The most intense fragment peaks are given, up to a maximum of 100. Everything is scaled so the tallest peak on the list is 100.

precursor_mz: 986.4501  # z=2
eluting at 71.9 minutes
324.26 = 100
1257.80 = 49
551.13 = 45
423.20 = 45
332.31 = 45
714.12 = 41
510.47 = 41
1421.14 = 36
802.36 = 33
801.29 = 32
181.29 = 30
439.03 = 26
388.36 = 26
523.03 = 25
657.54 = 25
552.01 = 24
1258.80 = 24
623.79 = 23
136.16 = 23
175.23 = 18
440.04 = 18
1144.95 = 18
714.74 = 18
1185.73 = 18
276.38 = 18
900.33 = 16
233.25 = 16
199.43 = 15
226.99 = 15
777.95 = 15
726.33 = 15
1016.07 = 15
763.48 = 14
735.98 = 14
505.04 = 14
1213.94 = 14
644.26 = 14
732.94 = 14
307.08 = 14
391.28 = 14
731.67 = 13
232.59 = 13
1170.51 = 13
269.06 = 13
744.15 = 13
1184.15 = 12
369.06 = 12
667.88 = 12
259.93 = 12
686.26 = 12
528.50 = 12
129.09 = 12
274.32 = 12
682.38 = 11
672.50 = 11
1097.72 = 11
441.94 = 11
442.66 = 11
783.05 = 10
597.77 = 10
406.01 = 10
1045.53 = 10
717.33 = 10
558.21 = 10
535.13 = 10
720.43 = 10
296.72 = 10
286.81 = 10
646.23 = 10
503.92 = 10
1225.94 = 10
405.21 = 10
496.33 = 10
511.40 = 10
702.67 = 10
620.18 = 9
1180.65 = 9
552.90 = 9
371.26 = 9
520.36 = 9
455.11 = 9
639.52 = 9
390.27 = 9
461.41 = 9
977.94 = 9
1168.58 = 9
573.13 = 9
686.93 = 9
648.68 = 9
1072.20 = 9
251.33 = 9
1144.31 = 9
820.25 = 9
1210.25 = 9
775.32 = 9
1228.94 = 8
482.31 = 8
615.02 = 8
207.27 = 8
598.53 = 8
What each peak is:
ion	m/z
y1 +R	175.23
y2 +T	276.38
y4 +AY	510.47
y5 +F	657.54
y7 +GS	801.29
y10++ +EDV	573.13
y11 +L	1257.80
y12 +Y	1421.14
y13++ +Q	775.32
b2 +YC[Carbamidomethyl]	324.26
b3 +V	423.20
b4 +Q	551.13
b9	1170.51
y5-H2O	639.52
b3-H2O	405.21
y4 M+1	511.40
y11 M+1	1258.80
Ranked matches:
1. YC[Carbamidomethyl]VQYLEDVGSFAYTR with an M+1 precursor 85%
Modified residues: carbamidomethylation on C2; Bond coverage: 10 of 15; Precursor neutral mass: 1970.886 Da (M+1 peak); Order not shown by the fragments: Y1-C2, E7-V9, G10-S11, A13-Y14

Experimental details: Derived from Mus musculus. Conditions of this sample: material: retina; genotype: RhoP23H/WT heterozygous; health: retinitis pigmentosa model (autosomal dominant). The proteins underwent trypsin digestion. The measurements used Orbitrap Fusion Lumos as the mass spectrometer and HCD for fragmentation. Fragment m/z values are accurate only to about 0.5.